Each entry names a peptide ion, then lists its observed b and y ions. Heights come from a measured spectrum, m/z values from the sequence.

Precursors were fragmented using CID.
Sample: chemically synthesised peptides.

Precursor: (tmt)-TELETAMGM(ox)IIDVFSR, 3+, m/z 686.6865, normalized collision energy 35
623.315 (I=100) (y5);
409.219 (I=95) (y3);
736.399 (I=89) (y6);
874.472 (I=48) (b6);
573.345 (I=40) (b3);
262.151 (I=29) (y2);
1005.512 (I=29) (b7);
849.483 (I=24) (y7);
628.312 (I=23) (y11++);
527.273 (I=21) (y9++);
592.794 (I=21) (y10++);
1053.540 (I=21) (y9);
508.288 (I=19) (y4);
996.518 (I=18) (y8);
803.435 (I=16) (b5);
678.836 (I=15) (y12++);
702.387 (I=15) (b4);
498.763 (I=13) (y8++);
1209.569 (I=11) (b9);
460.260 (I=6) (b2);
1062.534 (I=6) (b8);
1184.580 (I=6) (y10);
1322.653 (I=5) (b10);
205.113 (I=2) (y3++);
312.161 (I=2) (y5++);
331.218 (I=2) (b1);
425.245 (I=2) (y7++);
864.421 (I=2) (y15++)

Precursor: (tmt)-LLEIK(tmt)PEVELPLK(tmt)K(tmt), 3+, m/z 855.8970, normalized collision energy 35
943.670 (I=100) (y4);
528.881 (I=91) (y5++);
755.468 (I=85) (b9++);
755.984 (I=77) (y9++);
1055.723 (I=65) (b5);
1112.218 (I=65) (y13++);
812.010 (I=60) (b10++);
1510.961 (I=48) (y9);
1056.755 (I=44) (y5);
585.381 (I=42) (b3);
641.413 (I=41) (b7++);
472.339 (I=35) (y4++);
642.936 (I=29) (y7++);
991.155 (I=27) (y11++);
343.254 (I=23) (b1);
690.947 (I=22) (b8++);
698.465 (I=22) (b4);
934.613 (I=22) (y10++);
376.276 (I=21) (y1);
1095.708 (I=19) (b13++);
1509.929 (I=18) (b9);
1284.865 (I=16) (y7);
456.338 (I=15) (b2);
1185.797 (I=15) (y6);
733.534 (I=14) (y2);
1623.013 (I=11) (b10);
1281.818 (I=10) (b7);
593.402 (I=6) (y6++);
917.079 (I=5) (b12++);
1380.887 (I=5) (b8);
576.891 (I=4) (b6++);
707.458 (I=4) (y8++);
860.537 (I=4) (b11++);
367.270 (I=2) (y2++);
1152.776 (I=2) (b6);
1413.908 (I=2) (y8);
423.812 (I=1) (y3++)

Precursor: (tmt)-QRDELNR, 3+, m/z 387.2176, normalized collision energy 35
493.267 (I=100) (b6++);
315.182 (I=84) (b3++);
402.246 (I=43) (y3);
379.703 (I=42) (b4++);
531.289 (I=31) (y4);
175.119 (I=28) (y1);
289.162 (I=20) (y2);
436.245 (I=17) (b5++);
257.669 (I=15) (b2++);
646.315 (I=11) (y5);
201.627 (I=9) (y3++);
323.661 (I=5) (y5++);
514.330 (I=5) (b2);
629.357 (I=4) (b3);
358.229 (I=2) (b1)

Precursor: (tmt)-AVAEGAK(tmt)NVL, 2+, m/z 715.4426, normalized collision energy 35
600.355 (I=100) (b4);
649.895 (I=90) (b9++);
301.207 (I=21) (b1);
400.276 (I=21) (b2);
830.530 (I=20) (y6);
471.313 (I=12) (b3);
1030.609 (I=12) (y8);
959.572 (I=7) (y7);
543.340 (I=6) (b7++);
702.471 (I=6) (y4);
1129.678 (I=6) (y9);
657.377 (I=5) (b5);
728.414 (I=3) (b6);
773.508 (I=3) (y5);
231.170 (I=2) (y2)

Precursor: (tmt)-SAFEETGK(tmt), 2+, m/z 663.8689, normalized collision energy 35
534.345 (I=100) (y3);
793.393 (I=92) (b5);
535.308 (I=70) (b3);
939.498 (I=65) (y6);
1010.536 (I=55) (y7);
792.430 (I=52) (y5);
388.239 (I=45) (b2);
433.297 (I=44) (y2);
376.276 (I=33) (y1);
894.441 (I=29) (b6);
317.202 (I=26) (b1);
951.462 (I=22) (b7);
505.771 (I=4) (y7++)

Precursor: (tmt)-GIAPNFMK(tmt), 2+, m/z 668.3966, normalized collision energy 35
865.480 (I=100) (y5);
471.313 (I=65) (b3);
400.276 (I=48) (b2);
936.517 (I=45) (y6);
376.276 (I=29) (y1);
287.192 (I=19) (b1);
507.316 (I=15) (y2);
960.517 (I=14) (b7);
654.385 (I=10) (y3);
829.477 (I=9) (b6);
682.409 (I=6) (b5);
768.428 (I=6) (y4);
1049.602 (I=6) (y7);
568.366 (I=2) (b4);
433.244 (I=1) (y5++);
468.762 (I=1) (y6++)